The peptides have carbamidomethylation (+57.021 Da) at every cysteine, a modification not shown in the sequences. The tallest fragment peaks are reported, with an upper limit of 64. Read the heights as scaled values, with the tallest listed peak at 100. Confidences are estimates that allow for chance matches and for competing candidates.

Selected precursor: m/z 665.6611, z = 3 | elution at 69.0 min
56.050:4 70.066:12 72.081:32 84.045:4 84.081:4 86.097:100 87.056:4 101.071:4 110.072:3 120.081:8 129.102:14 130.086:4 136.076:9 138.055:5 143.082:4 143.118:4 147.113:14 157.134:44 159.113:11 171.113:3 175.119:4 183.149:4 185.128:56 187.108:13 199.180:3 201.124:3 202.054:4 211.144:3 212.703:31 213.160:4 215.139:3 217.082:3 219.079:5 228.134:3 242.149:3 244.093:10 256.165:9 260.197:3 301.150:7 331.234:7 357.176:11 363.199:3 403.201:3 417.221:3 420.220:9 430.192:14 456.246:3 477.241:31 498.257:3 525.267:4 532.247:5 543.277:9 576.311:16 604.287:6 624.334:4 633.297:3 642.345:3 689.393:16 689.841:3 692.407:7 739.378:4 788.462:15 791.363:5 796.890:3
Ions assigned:
- y1+ +K, 147.113
- y2+ +L, 260.197
- y3+ +A, 331.234
- y11++, 689.841
- y12++ +V, 739.378
- y13++ +D, 796.890
- y15+++ +AM[Oxidation], 604.287
- b2+ +LA, 185.128
- b3+ +A, 256.165
- b4+ +M[Oxidation], 403.201
- y1-H2O+, 129.102
- y1-NH3+, 130.086
- a2+, 157.134
- internal AA, 143.082
- internal AM[Oxidation], 219.079
- immonium P, 70.066
- immonium V, 72.081
- immonium E-H2O, 84.045
- immonium K-NH3, 84.081
- immonium L/I, 86.097
- immonium Q, 101.071
- immonium Y, 136.076
Possible peptides:
1. LAAM[Oxidation]DVRPCQEYVDALK - 0.99
Mods: oxidation on M4
Chemical formula: C85H139N23O28S2
Calculated mass: 1993.9601 Da
Matched intensity: 53%
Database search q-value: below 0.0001
Measured neutral mass: 1993.961 Da
Order not fixed by the main ion series: L1-A2, R7-D14

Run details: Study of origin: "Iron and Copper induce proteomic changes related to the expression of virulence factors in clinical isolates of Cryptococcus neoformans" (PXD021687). The sample is from Cryptococcus neoformans VNI. Recorded for this sample: strain: clinical isolate 2807 (VNI); material: cytoplasmic protein extract of yeast cells; medium: minimal medium. Digestion of the proteins employed trypsin. Instrument used: Q Exactive HF.